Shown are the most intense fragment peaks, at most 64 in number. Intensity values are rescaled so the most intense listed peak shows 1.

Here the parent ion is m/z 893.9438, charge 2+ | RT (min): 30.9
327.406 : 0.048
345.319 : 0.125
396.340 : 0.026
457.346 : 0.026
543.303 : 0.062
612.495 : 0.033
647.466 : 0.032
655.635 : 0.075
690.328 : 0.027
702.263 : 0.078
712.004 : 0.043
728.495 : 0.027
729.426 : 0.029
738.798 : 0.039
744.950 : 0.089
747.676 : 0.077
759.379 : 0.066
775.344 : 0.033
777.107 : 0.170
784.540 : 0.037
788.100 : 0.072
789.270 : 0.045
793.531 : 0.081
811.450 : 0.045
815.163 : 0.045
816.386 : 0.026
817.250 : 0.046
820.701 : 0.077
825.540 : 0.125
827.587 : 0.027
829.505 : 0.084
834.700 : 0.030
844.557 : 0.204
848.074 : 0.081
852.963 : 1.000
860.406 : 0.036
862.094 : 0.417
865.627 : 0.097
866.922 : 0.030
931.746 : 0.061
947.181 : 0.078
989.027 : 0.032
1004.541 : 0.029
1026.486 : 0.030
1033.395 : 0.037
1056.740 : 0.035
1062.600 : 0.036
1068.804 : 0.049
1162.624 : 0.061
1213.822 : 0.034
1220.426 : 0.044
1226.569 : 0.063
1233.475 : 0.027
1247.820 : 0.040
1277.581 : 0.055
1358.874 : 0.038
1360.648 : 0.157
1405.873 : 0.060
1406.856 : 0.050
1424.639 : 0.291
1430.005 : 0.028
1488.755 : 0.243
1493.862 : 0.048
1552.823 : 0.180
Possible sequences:
1) HPKEYGALSNM(+15.99)PVAKE - 90%
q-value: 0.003 | Protein: Glutamyl aminopeptidase (ENPEP, Q07075) | Taxon: Homo sapiens | Observed mass: 1785.873 Da | Order not shown by the fragments: H1-P2, E4-A7, L8-N10, P12-E16
Fragment assignments:
327.406 : 0.048 (unassigned)
345.319 : 0.125 (unassigned)
396.340 : 0.026 (unassigned)
457.346 : 0.026 (unassigned)
543.303 : 0.062 (y5+)
612.495 : 0.033 (unassigned)
647.466 : 0.032 (unassigned)
655.635 : 0.075 (unassigned)
690.328 : 0.027 (y6+)
702.263 : 0.078 (unassigned)
712.004 : 0.043 (unassigned)
728.495 : 0.027 (unassigned)
729.426 : 0.029 (unassigned)
738.798 : 0.039 (unassigned)
744.950 : 0.089 (unassigned)
747.676 : 0.077 (unassigned)
759.379 : 0.066 (unassigned)
775.344 : 0.033 (unassigned)
777.107 : 0.170 (unassigned)
784.540 : 0.037 (unassigned)
788.100 : 0.072 (unassigned)
789.270 : 0.045 (unassigned)
793.531 : 0.081 (unassigned)
811.450 : 0.045 (unassigned)
815.163 : 0.045 (unassigned)
816.386 : 0.026 (y15-H2O++)
817.250 : 0.046 (unassigned)
820.701 : 0.077 (unassigned)
825.540 : 0.125 (unassigned)
827.587 : 0.027 (unassigned)
829.505 : 0.084 (unassigned)
834.700 : 0.030 (unassigned)
844.557 : 0.204 (unassigned)
848.074 : 0.081 (unassigned)
852.963 : 1.000 (unassigned)
860.406 : 0.036 (unassigned)
862.094 : 0.417 (unassigned)
865.627 : 0.097 (unassigned)
866.922 : 0.030 (unassigned)
931.746 : 0.061 (unassigned)
947.181 : 0.078 (unassigned)
989.027 : 0.032 (unassigned)
1004.541 : 0.029 (y9+)
1026.486 : 0.030 (unassigned)
1033.395 : 0.037 (unassigned)
1056.740 : 0.035 (unassigned)
1062.600 : 0.036 (unassigned)
1068.804 : 0.049 (unassigned)
1162.624 : 0.061 (unassigned)
1213.822 : 0.034 (unassigned)
1220.426 : 0.044 (unassigned)
1226.569 : 0.063 (b11-H2O+)
1233.475 : 0.027 (unassigned)
1247.820 : 0.040 (unassigned)
1277.581 : 0.055 (y12-H2O+)
1358.874 : 0.038 (unassigned)
1360.648 : 0.157 (y13-CH4SO+)
1405.873 : 0.060 (unassigned)
1406.856 : 0.050 (unassigned)
1424.639 : 0.291 (y13+)
1430.005 : 0.028 (unassigned)
1488.755 : 0.243 (y14-CH4SO+)
1493.862 : 0.048 (unassigned)
1552.823 : 0.180 (y14+)

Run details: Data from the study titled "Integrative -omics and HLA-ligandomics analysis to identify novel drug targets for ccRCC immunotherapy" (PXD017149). The sample was obtained from Homo sapiens. Conditions of this sample: material: tumor tissue; clinical group: clear cell renal cell carcinoma; extract: HLA class II peptides (Tü39 and L243 immunoprecipitation). The analysis was done without digesting the sample with a protease. MS2 spectra: CID, acquired on LTQ Orbitrap.